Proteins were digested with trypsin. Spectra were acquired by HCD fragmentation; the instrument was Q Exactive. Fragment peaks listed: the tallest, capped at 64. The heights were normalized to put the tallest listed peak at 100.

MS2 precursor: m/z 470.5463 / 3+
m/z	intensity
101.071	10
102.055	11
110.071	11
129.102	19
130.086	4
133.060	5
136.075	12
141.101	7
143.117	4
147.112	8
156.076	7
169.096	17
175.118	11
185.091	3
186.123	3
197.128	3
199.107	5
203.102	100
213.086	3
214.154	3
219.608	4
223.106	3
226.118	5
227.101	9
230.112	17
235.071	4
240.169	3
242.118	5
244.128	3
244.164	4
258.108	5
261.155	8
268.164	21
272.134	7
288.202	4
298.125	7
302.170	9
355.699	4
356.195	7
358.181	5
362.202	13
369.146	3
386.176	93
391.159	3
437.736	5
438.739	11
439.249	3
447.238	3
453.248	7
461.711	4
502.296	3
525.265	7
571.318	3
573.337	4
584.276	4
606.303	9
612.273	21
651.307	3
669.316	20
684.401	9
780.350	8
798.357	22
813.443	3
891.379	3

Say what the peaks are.
y1 +K at 147.112, y2 +N at 261.155, y3 +T at 362.202, y4 +Y at 525.265, y6 +GS at 669.316, y7 +E at 798.357, b2 +RD at 272.134, b3 +N at 386.176, b4++ +P at 242.118, b5 +E at 612.273, y1-H2O at 129.102, y1-NH3 at 130.086, y2-NH3 at 244.128, y6-H2O at 651.307, y7-H2O at 780.350, b3-NH3 at 369.146, b5-NH3++ at 298.125, b7-NH3++ at 391.159, a3 at 358.181, a5 at 584.276, Imm-E at 102.055, Imm-Y at 136.075

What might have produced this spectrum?
RDNPEEGSYTNK
ID confidence: almost certain
Runners-up: none

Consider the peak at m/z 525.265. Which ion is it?
What appears at m/z 525.265 is y4, namely the last 4 residues (YTNK), charge 1+.

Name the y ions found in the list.
y1, y2, y3, y4, y6 and y7.

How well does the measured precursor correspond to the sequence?
From the calculated m/z, 470.5479, an error of -3.4 ppm follows.